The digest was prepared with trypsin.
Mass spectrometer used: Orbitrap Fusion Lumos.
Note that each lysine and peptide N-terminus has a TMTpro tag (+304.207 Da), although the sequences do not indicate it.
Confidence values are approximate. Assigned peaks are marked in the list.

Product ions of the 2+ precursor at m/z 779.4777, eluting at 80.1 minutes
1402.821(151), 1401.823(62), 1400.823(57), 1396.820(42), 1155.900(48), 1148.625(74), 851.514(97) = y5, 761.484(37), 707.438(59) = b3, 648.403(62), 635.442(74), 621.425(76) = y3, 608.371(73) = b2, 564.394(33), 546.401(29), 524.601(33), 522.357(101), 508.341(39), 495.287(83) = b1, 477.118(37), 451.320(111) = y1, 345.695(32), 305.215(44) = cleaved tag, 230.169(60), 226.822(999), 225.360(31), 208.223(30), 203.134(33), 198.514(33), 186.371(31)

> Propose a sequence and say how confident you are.
W[Trp->Kynurenin]LVTEGLK
Probability: 0.90

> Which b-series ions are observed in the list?
b1, b2 and b3.